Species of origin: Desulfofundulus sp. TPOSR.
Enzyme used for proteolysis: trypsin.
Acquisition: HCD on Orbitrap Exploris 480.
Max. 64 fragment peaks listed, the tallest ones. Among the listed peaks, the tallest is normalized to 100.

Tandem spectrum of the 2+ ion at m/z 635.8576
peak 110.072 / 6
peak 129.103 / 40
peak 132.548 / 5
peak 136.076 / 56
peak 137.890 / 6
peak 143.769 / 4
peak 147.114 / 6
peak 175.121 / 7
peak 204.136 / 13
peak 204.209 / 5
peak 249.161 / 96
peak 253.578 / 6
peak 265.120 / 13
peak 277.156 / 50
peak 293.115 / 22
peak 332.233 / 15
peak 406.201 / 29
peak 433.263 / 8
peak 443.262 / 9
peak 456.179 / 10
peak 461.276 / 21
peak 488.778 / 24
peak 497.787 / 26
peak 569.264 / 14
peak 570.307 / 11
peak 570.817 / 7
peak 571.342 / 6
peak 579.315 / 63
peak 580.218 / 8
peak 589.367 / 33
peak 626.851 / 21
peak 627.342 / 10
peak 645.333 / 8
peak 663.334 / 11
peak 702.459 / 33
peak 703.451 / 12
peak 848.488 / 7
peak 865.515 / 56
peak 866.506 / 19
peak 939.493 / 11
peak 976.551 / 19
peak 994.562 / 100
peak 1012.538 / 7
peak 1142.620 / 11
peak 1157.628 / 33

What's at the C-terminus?
Lysine [K].

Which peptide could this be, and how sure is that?
IYEYIKEKGK
How sure: 99%

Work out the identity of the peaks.
y1-H2O 129.103
immonium Y 136.076
y1 147.114
y2 204.136
a2 249.161
internal YE-CO 265.120
b2 277.156
internal YE 293.115
y3 332.233
b3 406.201
y7(2+) 433.263
y4-H2O 443.262
internal YEY 456.179
y4 461.276
y8-H2O(2+) 488.778
y8(2+) 497.787
b4 569.264
y9-H2O(2+) 570.307
y9(2+) 579.315
y5 589.367
precursor-H2O(2+) 626.851
precursor-NH3(2+) 627.342
y6 702.459
y7-NH3 848.488
y7 865.515
b7 939.493
y8-H2O 976.551
y8 994.562
y9 1157.628

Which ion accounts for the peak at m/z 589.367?
You are looking at y5 at m/z 589.367, which corresponds to the last 5 residues (KEKGK), charge 1+.

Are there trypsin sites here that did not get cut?
2; cleavage was missed after K6 and K8.

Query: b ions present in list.
b2, b3, b4 and b7.